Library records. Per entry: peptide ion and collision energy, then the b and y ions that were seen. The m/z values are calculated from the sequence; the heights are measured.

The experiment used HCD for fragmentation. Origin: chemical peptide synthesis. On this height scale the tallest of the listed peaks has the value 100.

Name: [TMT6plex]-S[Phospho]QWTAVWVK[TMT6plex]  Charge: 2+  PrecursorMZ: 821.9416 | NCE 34
376.276 : 100 (y1)
397.169 : 30 (b1)
475.344 : 54 (y2)
525.227 : 3 (b2)
661.423 : 88 (y3)
711.306 : 10 (b3)
760.492 : 34 (y4)
831.529 : 33 (y5)
883.391 : 6 (b5)
932.577 : 28 (y6)
982.460 : 14 (b6)
1118.656 : 15 (y7)
1168.539 : 5 (b7)
1246.715 : 10 (y8)
1267.607 : 4 (b8)

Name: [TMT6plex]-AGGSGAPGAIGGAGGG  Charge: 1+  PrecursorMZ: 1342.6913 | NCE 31
301.207 : 10 (b1)
358.229 : 5 (b2)
375.162 : 5 (y6)
415.250 : 7 (b3)
488.246 : 6 (y7)
502.282 : 12 (b4)
559.304 : 27 (b5)
616.305 : 1 (y9)
630.341 : 100 (b6)
713.358 : 62 (y10)
727.394 : 4 (b7)
784.415 : 20 (b8)
841.416 : 1 (y12)
855.452 : 52 (b9)
968.536 : 33 (b10)
1025.558 : 9 (b11)
1042.491 : 2 (y15)
1082.579 : 10 (b12)
1153.616 : 12 (b13)
1210.638 : 5 (b14)
1267.659 : 3 (b15)

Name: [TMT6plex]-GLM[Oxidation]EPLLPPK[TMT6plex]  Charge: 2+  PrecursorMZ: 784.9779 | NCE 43
287.192 : 26 (b1)
376.276 : 79 (y1)
400.276 : 34 (b2)
473.328 : 47 (y2)
547.311 : 6 (b3)
570.381 : 100 (y3)
676.354 : 12 (b4)
683.465 : 8 (y4)
773.406 : 3 (b5)
886.491 : 9 (b6)
893.602 : 5 (y6)
999.575 : 3 (b7)

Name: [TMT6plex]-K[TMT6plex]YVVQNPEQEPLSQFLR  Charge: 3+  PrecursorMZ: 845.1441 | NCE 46
175.119 : 66 (y1)
288.203 : 11 (y2)
294.218 : 60 (b1++)
375.749 : 100 (b2++)
425.284 : 86 (b3++)
435.271 : 10 (y3)
474.818 : 29 (b4++)
538.847 : 23 (b5++)
563.330 : 6 (y4)
587.428 : 61 (b1)
595.869 : 12 (b6++)
650.362 : 13 (y5)
708.916 : 1 (b8++)
750.491 : 33 (b2)
763.446 : 4 (y6)
849.560 : 20 (b3)
860.499 : 30 (y7)
948.628 : 8 (b4)
989.541 : 3 (y8)
1076.687 : 3 (b5)
1117.600 : 4 (y9)
1190.730 : 2 (b6)
1246.643 : 1 (y10)
1343.695 : 3 (y11)